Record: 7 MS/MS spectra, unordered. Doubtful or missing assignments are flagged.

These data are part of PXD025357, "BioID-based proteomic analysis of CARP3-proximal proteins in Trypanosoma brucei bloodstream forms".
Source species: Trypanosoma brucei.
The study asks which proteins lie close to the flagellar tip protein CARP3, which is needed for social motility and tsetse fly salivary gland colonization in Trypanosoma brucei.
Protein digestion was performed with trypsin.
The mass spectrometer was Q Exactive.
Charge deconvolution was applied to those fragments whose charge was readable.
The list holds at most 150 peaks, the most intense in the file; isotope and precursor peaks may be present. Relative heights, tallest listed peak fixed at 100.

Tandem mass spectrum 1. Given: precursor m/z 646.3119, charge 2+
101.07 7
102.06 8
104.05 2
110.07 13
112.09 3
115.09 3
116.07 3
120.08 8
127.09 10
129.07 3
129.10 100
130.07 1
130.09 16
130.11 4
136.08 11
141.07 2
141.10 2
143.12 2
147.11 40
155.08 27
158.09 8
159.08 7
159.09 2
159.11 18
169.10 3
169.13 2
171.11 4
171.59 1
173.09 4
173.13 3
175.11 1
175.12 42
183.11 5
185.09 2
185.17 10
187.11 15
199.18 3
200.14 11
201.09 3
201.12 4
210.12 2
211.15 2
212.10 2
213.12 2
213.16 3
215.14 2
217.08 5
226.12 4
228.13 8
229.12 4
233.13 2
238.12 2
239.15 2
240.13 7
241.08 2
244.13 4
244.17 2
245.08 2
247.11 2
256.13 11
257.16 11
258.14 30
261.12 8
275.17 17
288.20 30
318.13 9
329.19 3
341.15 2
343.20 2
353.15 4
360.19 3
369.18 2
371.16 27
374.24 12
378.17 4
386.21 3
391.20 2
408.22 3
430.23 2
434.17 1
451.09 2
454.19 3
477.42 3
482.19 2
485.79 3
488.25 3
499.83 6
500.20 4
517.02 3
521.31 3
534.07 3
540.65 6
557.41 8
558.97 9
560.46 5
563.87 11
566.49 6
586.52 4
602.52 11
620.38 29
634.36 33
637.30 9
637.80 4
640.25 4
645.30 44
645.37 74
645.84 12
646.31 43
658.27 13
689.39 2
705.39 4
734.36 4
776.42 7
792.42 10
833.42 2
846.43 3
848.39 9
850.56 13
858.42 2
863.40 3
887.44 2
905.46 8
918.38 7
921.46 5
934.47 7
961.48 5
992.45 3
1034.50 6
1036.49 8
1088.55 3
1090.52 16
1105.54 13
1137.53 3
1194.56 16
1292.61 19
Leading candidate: PGTDESAPYVQK [confident]
Source protein: Lysine decarboxylase-like protein (Tb05.30H13.580, Q57VB7)
Location: 2-13
Protein's organism: Trypanosoma brucei
Residues the ladder does not order: P8-Y9
Assigned peaks: [(101.07, "imm Q"), (102.06, "imm E"), (127.09, "a2+"), (129.10, "y1-H2O+"), (130.09, "y1-NH3+"), (130.11, "y1-H2O+ isotope"), (136.08, "imm Y"), (147.11, "y1+"), (155.08, "b2+"), (228.13, "a3+"), (238.12, "b3-H2O+"), (256.13, "b3+"), (257.16, "y2-H2O+"), (258.14, "y2-NH3+"), (275.17, "y2+"), (353.15, "b4-H2O+"), (360.19, "internal-PYV"), (371.16, "b4+"), (374.24, "y3+"), (391.20, "internal-YVQ"), (482.19, "b5-H2O+"), (488.25, "internal-PYVQ"), (500.20, "b5+"), (634.36, "y5+"), (637.30, "prec-H2O++"), (637.80, "prec-H2O++ isotope"), (640.25, "b7-H2O+"), (646.31, "prec++"), (658.27, "b7+"), (705.39, "y6+"), (792.42, "y7+"), (918.38, "b9+"), (921.46, "y8+"), (1036.49, "y9+"), (1137.53, "y10+"), (1194.56, "y11+")]

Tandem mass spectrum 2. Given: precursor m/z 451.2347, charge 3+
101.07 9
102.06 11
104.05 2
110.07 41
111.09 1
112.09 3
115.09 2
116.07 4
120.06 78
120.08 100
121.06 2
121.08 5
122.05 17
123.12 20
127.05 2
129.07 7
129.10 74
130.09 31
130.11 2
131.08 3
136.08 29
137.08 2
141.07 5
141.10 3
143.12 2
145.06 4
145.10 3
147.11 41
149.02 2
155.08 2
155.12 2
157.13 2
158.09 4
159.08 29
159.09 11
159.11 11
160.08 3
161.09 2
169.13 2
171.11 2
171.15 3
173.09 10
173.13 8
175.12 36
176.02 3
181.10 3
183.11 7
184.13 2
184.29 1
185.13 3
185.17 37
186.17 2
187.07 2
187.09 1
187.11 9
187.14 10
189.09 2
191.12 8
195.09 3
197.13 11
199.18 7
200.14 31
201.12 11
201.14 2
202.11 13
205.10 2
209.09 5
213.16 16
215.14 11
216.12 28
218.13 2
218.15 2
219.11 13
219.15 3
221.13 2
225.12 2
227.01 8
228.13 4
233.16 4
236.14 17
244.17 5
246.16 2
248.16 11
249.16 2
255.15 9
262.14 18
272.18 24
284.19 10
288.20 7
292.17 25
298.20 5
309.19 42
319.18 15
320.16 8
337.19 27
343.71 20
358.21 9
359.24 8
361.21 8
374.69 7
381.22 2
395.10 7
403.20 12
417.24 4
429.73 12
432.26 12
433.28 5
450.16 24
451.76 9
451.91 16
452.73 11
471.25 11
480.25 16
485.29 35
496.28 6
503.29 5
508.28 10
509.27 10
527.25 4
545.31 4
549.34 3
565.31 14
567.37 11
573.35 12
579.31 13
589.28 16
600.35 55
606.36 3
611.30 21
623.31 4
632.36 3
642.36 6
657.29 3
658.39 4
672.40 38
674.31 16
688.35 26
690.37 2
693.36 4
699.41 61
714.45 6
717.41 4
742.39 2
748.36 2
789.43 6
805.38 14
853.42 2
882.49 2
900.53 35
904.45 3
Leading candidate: TTFSVPDTAVASR [leaning]
Assigned peaks: [(112.09, "imm R-NH3"), (120.08, "imm F"), (121.08, "imm F isotope"), (158.09, "y1-NH3+"), (175.12, "y1+"), (432.26, "y4+"), (485.29, "y5-H2O+"), (503.29, "y5+"), (748.36, "b7+")]

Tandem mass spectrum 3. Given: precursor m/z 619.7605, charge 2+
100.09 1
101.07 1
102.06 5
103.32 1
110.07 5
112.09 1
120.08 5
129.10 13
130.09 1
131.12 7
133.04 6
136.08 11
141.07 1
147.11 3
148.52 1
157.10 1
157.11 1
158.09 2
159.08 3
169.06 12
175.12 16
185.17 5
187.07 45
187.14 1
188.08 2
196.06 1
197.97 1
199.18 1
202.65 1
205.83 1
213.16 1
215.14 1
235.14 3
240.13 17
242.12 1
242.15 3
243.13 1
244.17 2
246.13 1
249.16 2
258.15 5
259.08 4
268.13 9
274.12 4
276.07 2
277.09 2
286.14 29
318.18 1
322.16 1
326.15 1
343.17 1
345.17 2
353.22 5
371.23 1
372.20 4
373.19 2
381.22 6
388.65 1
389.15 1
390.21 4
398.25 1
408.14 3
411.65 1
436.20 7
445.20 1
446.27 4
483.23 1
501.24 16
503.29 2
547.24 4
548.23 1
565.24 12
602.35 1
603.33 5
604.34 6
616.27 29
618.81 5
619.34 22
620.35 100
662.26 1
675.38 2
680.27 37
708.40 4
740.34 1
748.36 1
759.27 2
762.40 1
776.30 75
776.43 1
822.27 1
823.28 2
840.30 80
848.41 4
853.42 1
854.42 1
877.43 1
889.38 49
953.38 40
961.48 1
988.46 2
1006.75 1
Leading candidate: EGVLC[+57.0215]DENM[+15.9949]R [confident]
Source protein: Elongation factor 2 (Tb10.70.2650, Q38BE4)
Location: 677-686
Protein's organism: Trypanosoma brucei
Residues the ladder does not order: E1-G2
Assigned peaks: [(102.06, "a1+"), (112.09, "imm R-NH3"), (129.10, "internal-GV-CO"), (133.04, "imm C(cam)"), (157.10, "internal-GV"), (157.11, "y1-H2O+"), (158.09, "y1-NH3+"), (159.08, "a2+"), (169.06, "b2-H2O+"), (175.12, "y1+"), (185.17, "internal-VL-CO"), (187.07, "b2+"), (188.08, "b2+ isotope"), (213.16, "internal-VL"), (246.13, "internal-LC[+57.0215]-CO"), (258.15, "a3+"), (268.13, "b3-H2O+"), (274.12, "internal-LC[+57.0215]"), (276.07, "internal-C[+57.0215]D"), (286.14, "b3+"), (322.16, "y2+"), (372.20, "y3-CH4SO+"), (373.19, "internal-VLC[+57.0215]"), (381.22, "b4-H2O+"), (389.15, "internal-LC[+57.0215]D"), (411.65, "y6-H2O++"), (436.20, "y3+"), (501.24, "y4-CH4SO+"), (565.24, "y4+"), (616.27, "y5-CH4SO+"), (662.26, "y5-H2O+"), (680.27, "y5+"), (776.30, "y6-CH4SO+"), (823.28, "y6-NH3+"), (840.30, "y6+"), (889.38, "y7-CH4SO+"), (953.38, "y7+"), (988.46, "y8-CH4SO+")]

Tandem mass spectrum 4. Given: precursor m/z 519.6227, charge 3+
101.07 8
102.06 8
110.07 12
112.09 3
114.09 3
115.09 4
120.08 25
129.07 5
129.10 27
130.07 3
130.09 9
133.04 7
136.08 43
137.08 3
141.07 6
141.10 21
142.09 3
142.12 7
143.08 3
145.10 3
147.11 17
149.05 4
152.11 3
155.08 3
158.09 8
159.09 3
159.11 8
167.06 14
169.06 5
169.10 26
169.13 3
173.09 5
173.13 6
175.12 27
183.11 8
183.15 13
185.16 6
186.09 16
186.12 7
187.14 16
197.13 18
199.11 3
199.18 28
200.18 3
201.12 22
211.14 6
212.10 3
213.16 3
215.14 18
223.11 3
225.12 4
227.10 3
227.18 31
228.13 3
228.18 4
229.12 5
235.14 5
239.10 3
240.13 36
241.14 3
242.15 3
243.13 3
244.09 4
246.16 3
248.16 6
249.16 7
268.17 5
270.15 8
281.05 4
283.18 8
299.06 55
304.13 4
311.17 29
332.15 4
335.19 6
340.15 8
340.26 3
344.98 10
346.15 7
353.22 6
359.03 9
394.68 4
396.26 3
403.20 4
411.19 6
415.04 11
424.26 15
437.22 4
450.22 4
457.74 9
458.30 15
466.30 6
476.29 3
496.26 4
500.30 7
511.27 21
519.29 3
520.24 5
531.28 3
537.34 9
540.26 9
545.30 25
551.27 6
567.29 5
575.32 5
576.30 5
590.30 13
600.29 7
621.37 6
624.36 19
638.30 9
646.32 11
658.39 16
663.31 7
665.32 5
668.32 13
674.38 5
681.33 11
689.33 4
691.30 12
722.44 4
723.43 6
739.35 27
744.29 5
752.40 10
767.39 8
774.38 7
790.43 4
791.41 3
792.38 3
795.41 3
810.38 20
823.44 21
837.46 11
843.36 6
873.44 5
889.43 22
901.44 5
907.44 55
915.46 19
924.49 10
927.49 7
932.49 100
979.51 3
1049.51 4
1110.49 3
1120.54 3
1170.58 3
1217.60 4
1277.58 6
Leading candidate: IIIPAAAPATSTDSTK [confident]
Source protein: 65 kDa invariant surface glycoprotein (10C8.460, Q587F0)
Location: 324-339
Protein's organism: Trypanosoma brucei
Residues the ladder does not order: none
Assigned peaks: [(129.10, "y1-H2O+"), (130.09, "y1-NH3+"), (147.11, "y1+"), (199.18, "a2+"), (200.18, "a2+ isotope"), (227.18, "b2+"), (228.18, "b2+ isotope"), (248.16, "y2+"), (335.19, "y3+"), (340.26, "b3+"), (450.22, "y4+"), (551.27, "y5+"), (638.30, "y6+"), (739.35, "y7+"), (792.38, "y8-H2O+"), (810.38, "y8+"), (889.43, "y9-H2O+"), (907.44, "y9+"), (1049.51, "y11+"), (1120.54, "y12+"), (1217.60, "y13+")]

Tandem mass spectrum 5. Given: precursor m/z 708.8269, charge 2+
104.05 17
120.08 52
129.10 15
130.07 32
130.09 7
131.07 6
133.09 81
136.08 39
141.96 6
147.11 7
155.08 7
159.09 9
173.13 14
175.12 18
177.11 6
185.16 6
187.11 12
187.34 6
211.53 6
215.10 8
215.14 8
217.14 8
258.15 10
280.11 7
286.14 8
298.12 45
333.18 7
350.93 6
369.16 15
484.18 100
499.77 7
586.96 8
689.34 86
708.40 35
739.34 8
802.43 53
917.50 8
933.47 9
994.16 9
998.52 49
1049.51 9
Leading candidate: [-17.0265]-QWADMLGNLEEK [confident]
Source protein: Chaperone protein DNAJ, putative (Tb10.6k15.0460, Q389Z2)
Location: 218-229
Protein's organism: Trypanosoma brucei
Residues the ladder does not order: Q1-W2, G7-E11
Assigned peaks: [(104.05, "imm M"), (129.10, "y1-H2O+"), (130.09, "y1-NH3+"), (147.11, "y1+"), (159.09, "imm W"), (258.15, "y2-H2O+"), (280.11, "b2-H2O+"), (298.12, "b2+"), (369.16, "b3+"), (484.18, "b4+"), (689.34, "y6+"), (802.43, "y7+"), (933.47, "y8+")]

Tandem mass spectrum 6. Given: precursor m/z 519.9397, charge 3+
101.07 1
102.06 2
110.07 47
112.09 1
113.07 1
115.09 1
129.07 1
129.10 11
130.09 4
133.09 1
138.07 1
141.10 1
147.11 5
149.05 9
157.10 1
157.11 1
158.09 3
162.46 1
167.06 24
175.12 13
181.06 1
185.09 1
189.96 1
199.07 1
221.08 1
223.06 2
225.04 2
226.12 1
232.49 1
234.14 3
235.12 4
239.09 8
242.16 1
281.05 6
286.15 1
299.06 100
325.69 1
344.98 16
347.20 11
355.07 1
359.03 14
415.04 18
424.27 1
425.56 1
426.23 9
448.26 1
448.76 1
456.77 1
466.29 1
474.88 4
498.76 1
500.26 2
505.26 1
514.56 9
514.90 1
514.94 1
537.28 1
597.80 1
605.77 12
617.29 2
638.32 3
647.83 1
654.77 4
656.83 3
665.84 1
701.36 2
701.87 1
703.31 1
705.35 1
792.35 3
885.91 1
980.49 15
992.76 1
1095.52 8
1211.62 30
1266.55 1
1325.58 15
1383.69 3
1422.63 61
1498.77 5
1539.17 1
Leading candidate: RAVRPSVENSDTAR [fairly confident]
Source protein: Uncharacterized protein (Tb03.5L5.570, Q580T8)
Location: 104-117
Protein's organism: Trypanosoma brucei
Residues the ladder does not order: V3-R4, P5-V7, N9-D11
Assigned peaks: [(102.06, "imm E"), (112.09, "imm R-NH3"), (157.11, "y1-H2O+"), (158.09, "y1-NH3+"), (175.12, "y1+"), (242.16, "b4++"), (325.69, "b6-NH3++"), (347.20, "y3+"), (448.26, "b8++"), (466.29, "b4-NH3+"), (597.80, "b11-NH3++"), (647.83, "b12-H2O++"), (656.83, "b12++"), (665.84, "y12++"), (701.36, "y13++"), (701.87, "y13++ isotope"), (792.35, "y7+"), (1211.62, "b11+"), (1383.69, "b13+")]

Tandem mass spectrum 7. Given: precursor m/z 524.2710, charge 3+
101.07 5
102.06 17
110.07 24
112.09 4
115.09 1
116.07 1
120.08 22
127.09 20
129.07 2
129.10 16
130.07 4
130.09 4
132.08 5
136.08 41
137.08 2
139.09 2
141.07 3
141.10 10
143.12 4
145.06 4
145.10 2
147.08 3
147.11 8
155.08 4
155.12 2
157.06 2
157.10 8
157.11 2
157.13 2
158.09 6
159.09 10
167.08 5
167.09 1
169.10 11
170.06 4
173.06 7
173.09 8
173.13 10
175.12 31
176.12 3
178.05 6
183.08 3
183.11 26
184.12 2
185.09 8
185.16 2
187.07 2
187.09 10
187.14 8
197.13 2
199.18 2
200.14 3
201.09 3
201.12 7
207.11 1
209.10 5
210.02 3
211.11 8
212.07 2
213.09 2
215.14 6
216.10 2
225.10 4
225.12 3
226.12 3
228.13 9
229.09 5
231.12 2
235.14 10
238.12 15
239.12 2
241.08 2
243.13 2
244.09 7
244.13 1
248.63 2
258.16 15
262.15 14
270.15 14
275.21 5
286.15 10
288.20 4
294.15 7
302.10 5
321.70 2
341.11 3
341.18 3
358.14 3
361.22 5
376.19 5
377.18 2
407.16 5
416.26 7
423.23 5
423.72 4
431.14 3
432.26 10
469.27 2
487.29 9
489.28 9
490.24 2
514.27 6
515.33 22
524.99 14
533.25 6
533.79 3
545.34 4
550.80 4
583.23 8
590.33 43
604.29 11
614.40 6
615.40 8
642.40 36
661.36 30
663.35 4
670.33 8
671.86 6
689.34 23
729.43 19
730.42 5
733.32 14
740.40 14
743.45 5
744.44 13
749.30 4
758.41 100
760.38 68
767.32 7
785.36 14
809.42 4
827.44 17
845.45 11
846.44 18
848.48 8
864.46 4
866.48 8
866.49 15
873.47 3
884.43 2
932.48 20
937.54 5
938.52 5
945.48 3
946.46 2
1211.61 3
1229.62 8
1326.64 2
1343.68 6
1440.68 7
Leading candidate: LNNEYAHSPLASVR [confident]
Source protein: Serine/threonine-protein phosphatase 4 regulatory subunit 4 (Tb11.02.2560, Q385S3)
Location: 577-590
Protein's organism: Trypanosoma brucei
Residues the ladder does not order: L1-N2, N3-E4, Y5-A6, H7-S8, S12-V13
Assigned peaks: [(102.06, "imm E"), (110.07, "imm H"), (112.09, "imm R-NH3"), (136.08, "imm Y"), (137.08, "imm Y isotope"), (157.11, "y1-H2O+"), (158.09, "y1-NH3+"), (175.12, "y1+"), (176.12, "y1+ isotope"), (200.14, "a2+"), (211.11, "b2-NH3+"), (228.13, "b2+"), (321.70, "y6++"), (361.22, "y3+"), (432.26, "y4+"), (545.34, "y5+"), (550.80, "y10++"), (642.40, "y6+"), (848.48, "y8-H2O+"), (866.48, "y8+"), (1211.61, "y11-H2O+"), (1326.64, "y12-NH3+"), (1343.68, "y12+"), (1440.68, "y13-NH3+")]